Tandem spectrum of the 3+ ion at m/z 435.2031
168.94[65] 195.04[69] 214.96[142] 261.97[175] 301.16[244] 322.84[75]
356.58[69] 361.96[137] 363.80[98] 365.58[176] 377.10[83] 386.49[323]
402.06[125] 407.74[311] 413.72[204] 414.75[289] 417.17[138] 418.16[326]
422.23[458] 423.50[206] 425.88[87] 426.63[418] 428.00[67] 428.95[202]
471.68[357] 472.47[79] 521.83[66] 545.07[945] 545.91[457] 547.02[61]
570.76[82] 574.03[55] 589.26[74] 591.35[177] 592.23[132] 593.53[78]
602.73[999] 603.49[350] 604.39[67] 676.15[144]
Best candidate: VDM(ox)VIESHDSR
Probability correct: 99%
Mods: oxidation on M3
Molecular formula: C52H86N16O21S
Calculated mass: 1302.5874 Da
Bond coverage: 8 of 10
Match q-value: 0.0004
Taxon: Ceratopteris richardii
Measured neutral mass: 1302.587 Da
Labelled peaks:
168.94[65][?] 195.04[69][?] 214.96[142][b2] 261.97[175][y2] 301.16[244][y5²⁺] 322.84[75][?]
356.58[69][y6-H2O²⁺] 361.96[137][b3] 363.80[98][y9³⁺] 365.58[176][y6²⁺] 377.10[83][y3] 386.49[323][b7-H2O²⁺]
402.06[125][?] 407.74[311][?] 413.72[204][?] 414.75[289][?] 417.17[138][?] 418.16[326][?]
422.23[458][y7²⁺] 423.50[206][?] 425.88[87][?] 426.63[418][?] 428.00[67][?] 428.95[202][?]
471.68[357][y8²⁺] 472.47[79][?] 521.83[66][b9²⁺] 545.07[945][y9²⁺] 545.91[457][?] 547.02[61][?]
570.76[82][?] 574.03[55][b5] 589.26[74][?] 591.35[177][?] 592.23[132][?] 593.53[78][?]
602.73[999][y10²⁺] 603.49[350][?] 604.39[67][?] 676.15[144][?]

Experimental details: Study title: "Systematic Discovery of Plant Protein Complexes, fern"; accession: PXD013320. Organism of origin: Ceratopteris richardii. Digested with trypsin. Mass spectrometer used: Orbitrap Fusion. Fragment m/z values are accurate only to about 0.5.